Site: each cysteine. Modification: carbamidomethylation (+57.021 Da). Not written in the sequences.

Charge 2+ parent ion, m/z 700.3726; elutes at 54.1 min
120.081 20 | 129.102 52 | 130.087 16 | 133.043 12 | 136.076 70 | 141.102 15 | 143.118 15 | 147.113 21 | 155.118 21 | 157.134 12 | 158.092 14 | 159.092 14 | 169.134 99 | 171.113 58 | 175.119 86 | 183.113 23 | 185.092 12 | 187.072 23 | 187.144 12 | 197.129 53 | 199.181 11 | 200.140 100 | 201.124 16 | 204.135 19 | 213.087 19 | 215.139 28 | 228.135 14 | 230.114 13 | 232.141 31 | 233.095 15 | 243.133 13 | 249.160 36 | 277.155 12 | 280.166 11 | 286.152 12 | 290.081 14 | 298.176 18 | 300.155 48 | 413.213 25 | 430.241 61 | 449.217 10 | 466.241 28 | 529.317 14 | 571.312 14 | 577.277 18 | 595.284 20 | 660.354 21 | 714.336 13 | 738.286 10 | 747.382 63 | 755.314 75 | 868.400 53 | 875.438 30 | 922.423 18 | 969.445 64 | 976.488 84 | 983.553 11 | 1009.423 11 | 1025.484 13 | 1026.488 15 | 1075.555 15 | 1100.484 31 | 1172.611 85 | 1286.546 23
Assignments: y1-NH3 (158.092); y1 (175.119); a2 (200.140); b2 (228.135); int PVT-H2O (280.166); int PVT (298.176); y4-NH3 (413.213); y4 (430.241); y6 (660.354); y7 (747.382); y8 (875.438); y9 (976.488); y10 (1075.555); y11 (1172.611)
Possible peptides:
1. NIPVTQSMVPSAR (99%)
Formula: C59H102N18O19S; Error: +1.2 ppm; Intensity explained: 33%; Backbone bonds with an ion: 8 of 12; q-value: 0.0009; Termini: one end was not made by the enzyme; Residues the ladder does not order: N1-I2, M8-V9, P10-A12

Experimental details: Peptides were produced with trypsin as the protease. Instrument used: Q Exactive. Fragmentation used: HCD.